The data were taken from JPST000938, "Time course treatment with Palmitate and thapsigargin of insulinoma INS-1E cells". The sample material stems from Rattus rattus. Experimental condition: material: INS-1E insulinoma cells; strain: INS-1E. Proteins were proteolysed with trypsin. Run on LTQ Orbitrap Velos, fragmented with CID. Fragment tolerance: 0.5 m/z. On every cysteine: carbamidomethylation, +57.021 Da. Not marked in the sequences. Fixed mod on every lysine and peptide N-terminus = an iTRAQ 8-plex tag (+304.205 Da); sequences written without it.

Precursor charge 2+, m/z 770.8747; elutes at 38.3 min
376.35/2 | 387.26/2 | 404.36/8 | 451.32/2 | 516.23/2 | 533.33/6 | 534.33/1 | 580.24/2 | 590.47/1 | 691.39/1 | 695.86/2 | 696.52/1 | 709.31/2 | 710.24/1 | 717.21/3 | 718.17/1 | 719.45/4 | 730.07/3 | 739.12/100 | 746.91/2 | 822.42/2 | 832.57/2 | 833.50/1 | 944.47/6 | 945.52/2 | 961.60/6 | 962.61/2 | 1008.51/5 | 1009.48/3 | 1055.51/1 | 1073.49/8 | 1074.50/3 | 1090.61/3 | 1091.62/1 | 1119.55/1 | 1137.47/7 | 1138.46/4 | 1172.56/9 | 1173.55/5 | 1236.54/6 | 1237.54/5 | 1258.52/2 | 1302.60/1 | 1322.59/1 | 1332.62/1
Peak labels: 580.24 y4; 822.42 y6; 1008.51 y8; 1137.47 y9; 404.36 b1; 533.33 b2; 719.45 b4; 832.57 b5; 961.60 b6; 1090.61 b7; 1073.49 b7-17; 376.35 a1; 534.33 b2 13C; 833.50 b5 13C; 962.61 b6 13C; 1009.48 y8 13C; 1074.50 b7-17 13C; 1091.62 b7 13C; 1138.46 y9 13C
Matches:
- VEGELEEM(ox)ER - near certain
Mods: oxidation on M8
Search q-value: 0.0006
From protein: Myosin-10 (Myh10, Q9JLT0)
Residues: 871-880
Order not shown by the fragments: G3-E4, M8-R10